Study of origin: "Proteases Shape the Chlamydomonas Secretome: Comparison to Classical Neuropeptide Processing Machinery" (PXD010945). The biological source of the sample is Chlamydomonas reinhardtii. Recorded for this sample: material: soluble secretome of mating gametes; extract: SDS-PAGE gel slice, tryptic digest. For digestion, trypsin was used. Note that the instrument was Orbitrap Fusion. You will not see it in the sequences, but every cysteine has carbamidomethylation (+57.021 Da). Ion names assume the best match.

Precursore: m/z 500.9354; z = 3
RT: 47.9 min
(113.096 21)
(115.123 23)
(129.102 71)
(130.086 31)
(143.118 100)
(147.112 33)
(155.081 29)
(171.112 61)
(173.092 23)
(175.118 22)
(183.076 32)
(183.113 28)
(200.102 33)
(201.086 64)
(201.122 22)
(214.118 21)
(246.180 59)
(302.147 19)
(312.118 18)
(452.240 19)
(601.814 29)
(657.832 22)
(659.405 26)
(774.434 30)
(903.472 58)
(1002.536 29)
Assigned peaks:
129.102  y1-H2O
130.086  y1-NH3
143.118  a2
147.112  y1
171.112  b2
173.092  internal AE-CO
183.076  internal AE-H2O
200.102  internal AQ
201.086  internal AE
246.180  y2
452.240  y8(2+)
601.814  y11(2+)
659.405  y6
774.434  y7
903.472  y8
1002.536  y9
Interpretation: VAQAEVEDGKVEVK
P(correct): 99%
Alternative assignments: nothing close
Formula: C64H109N17O24
Calculated mass: 1499.7831 Da
Mass error: +0.8 ppm
Measured neutral mass: 1499.784 Da